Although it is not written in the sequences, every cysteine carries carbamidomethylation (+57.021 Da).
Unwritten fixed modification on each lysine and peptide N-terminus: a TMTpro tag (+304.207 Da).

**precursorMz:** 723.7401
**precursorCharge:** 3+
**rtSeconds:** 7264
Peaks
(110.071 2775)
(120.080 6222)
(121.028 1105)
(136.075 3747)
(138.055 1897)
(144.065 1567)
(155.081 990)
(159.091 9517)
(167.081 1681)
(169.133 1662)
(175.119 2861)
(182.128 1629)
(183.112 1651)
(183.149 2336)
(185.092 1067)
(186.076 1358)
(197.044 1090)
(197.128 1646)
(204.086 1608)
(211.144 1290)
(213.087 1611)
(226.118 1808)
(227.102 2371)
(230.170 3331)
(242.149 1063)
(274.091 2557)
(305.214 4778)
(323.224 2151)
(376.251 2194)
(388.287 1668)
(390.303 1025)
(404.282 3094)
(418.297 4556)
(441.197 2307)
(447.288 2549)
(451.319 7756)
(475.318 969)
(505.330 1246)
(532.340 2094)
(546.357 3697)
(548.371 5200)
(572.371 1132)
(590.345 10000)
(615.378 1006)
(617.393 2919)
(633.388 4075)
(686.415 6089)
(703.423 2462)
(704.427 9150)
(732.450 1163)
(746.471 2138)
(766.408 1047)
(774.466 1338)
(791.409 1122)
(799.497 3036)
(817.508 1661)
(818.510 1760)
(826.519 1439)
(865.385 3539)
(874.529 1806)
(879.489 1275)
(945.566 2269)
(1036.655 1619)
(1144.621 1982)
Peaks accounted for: y1 +K = 451.319, y2 +P = 548.371, b1 +I = 418.297, b2 +N = 532.340, b3 +T = 633.388, b4 +L = 746.471, b5 +Q = 874.529, b6 +A = 945.566, b3-H2O = 615.378, a1 = 390.303, imm. W = 159.091, tag ion = 305.214
Proposed sequence: INTLQAIWMMDPK
How sure: 99%
Theoretical neutral mass: 2168.1983 Da | Error: +0.1 ppm | Explained intensity: 27% | Bonds covered: 8 of 12 | Order not fixed by the main ion series: I7-D11

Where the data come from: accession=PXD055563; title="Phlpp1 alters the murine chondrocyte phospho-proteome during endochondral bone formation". Sample species: Mus musculus. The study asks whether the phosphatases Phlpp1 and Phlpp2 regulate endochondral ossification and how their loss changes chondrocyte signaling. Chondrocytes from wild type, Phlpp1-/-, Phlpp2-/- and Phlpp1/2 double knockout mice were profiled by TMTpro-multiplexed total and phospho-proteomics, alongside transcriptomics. Sample details: material: chondrocytes; extract: total protein (unenriched); fraction: 11. Protein digestion was performed with trypsin. The instrument used was Orbitrap Fusion Lumos.